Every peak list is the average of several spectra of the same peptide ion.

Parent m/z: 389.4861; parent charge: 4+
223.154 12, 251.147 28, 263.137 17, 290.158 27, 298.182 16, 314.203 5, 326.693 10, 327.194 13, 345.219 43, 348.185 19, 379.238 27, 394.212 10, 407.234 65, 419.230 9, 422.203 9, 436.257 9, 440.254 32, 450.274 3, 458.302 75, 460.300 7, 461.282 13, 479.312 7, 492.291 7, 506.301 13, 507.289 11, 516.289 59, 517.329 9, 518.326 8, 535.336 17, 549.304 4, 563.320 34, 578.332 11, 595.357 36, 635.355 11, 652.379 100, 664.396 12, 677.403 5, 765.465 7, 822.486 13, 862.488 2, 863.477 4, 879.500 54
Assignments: 345.219: y3, 458.302: y4, 595.357: y5, 298.182: y5(2+), 652.379: y6, 326.693: y6(2+), 765.465: y7, 822.486: y8, 879.500: y9, 440.254: y9(2+), 251.147: b2, 407.234: b4, 506.301: b5, 563.320: b6, 549.304: b12(2+), 578.332: y5-NH3, 635.355: y6-NH3, 290.158: b3-H2O, 223.154: a2, 379.238: a4, 327.194: internal-VGLG
Potential peptides:
  HLGVVGLGGLGHLAVR (confident, 99%)
PTMs: none; Molecular formula: C70H119N23O17; Intensity explained: 72%

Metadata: Sample from Zea mays. The method of fragmentation was CID.